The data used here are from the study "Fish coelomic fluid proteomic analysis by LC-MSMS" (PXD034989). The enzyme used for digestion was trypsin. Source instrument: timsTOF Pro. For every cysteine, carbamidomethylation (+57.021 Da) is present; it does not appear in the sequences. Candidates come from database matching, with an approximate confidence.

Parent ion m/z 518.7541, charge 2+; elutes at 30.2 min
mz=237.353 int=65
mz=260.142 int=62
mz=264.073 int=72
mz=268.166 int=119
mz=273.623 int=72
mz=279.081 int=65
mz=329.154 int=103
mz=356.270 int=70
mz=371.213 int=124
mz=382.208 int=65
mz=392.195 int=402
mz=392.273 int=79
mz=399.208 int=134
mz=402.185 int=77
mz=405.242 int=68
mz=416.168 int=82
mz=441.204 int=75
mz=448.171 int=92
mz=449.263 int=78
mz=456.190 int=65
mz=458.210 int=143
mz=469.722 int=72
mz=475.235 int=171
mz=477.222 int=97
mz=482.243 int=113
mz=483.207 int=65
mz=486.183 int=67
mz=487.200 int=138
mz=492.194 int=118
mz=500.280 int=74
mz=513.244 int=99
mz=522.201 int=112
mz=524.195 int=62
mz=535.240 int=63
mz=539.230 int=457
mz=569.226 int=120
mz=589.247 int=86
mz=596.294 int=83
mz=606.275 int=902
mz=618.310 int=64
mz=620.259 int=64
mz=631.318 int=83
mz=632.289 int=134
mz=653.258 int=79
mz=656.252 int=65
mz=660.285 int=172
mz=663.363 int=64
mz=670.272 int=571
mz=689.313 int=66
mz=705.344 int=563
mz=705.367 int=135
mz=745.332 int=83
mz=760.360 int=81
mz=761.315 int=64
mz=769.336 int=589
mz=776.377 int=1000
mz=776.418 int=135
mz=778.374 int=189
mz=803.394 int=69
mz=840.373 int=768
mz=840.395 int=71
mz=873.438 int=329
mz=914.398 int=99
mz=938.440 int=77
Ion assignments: 392.195 is y3+, 539.230 is y4+, 670.272 is y5+, 769.336 is y6+, 840.373 is y7+, 268.166 is b3+, 260.142 is y2-H2O+, 475.235 is y4-CH4SO+, 522.201 is y4-NH3+, 606.275 is y5-CH4SO+, 705.344 is y6-CH4SO+, 776.377 is y7-CH4SO+, 399.208 is int. PAVM, 492.194 is int. VMM(+15.99)N, 660.285 is int. PAVMM(+15.99)N
Candidate sequences:
  VPAVMM(+15.99)NMK - probable, 85%
  VPAVMMNM(+15.99)K - unlikely, 10%
Mods: oxidation on M6 | Calculated monoisotopic mass: 1035.4915 Da | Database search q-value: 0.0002 | Source protein: Thyroxine-binding globulin (LOC116065880, A0A8C9YIC8) | Position in protein: 242-250 | Residues whose order the peaks leave open: V1-P2, N7-K9